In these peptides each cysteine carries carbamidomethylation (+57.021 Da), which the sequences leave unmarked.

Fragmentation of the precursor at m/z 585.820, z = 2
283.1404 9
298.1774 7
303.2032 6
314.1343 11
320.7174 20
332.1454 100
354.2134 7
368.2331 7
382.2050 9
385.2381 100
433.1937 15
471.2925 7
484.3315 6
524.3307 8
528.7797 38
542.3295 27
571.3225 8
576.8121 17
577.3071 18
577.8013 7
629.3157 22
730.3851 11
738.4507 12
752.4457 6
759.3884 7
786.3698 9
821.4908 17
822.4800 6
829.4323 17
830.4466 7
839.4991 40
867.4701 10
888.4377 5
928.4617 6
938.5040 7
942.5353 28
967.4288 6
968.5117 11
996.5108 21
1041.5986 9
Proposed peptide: AKTVAAPVTPES
Estimated probability: 0.90
Also possible: -
Mods: none | Chemical formula: C51H87N13O18 | Share of listed intensity explained: 44% | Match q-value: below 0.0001 | Stretches of unproven order: A1-A5, P7-V8, P10-S12
Fragment annotation:
298.1774  int. PVT
314.1343  y3-H2O
332.1454  y3
433.1937  y4
471.2925  b5
542.3295  b6
576.8121  p-H2O++
577.3071  p-NH3++
629.3157  y6
738.4507  b8
821.4908  b9-H2O
822.4800  b9-NH3
839.4991  b9

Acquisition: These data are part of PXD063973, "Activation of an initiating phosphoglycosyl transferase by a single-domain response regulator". organism=Myxococcus xanthus DK 1622. Protein digestion was performed with trypsin. Spectra from Orbitrap Exploris 480, fragmentation method HCD.